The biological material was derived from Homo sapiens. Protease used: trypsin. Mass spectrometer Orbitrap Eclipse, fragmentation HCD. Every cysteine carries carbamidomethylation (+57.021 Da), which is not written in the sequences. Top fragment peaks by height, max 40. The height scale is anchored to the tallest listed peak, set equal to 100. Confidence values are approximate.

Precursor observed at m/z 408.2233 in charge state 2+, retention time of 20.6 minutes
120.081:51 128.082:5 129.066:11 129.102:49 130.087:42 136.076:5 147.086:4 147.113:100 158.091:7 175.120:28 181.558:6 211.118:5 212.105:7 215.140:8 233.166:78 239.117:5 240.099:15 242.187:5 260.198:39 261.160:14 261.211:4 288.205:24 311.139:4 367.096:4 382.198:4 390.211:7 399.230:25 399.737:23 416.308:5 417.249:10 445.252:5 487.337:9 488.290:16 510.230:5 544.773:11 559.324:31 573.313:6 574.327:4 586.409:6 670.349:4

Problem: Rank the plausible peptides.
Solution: QQAAELR
Match confidence: 99%
Other candidates: none

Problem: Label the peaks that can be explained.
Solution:
175.12: y1+
288.21: y2+
417.25: y3+
488.29: y4+
559.32: y5+
158.09: y1-NH3+
670.35: y6-NH3+
239.12: b2-H2O+
240.10: b2-NH3+
311.14: b3-NH3+
510.23: b5-H2O+

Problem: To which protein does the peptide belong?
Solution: 26S proteasome non-ATPase regulatory subunit 5 (PSMD5, Q16401), residues 39 to 45.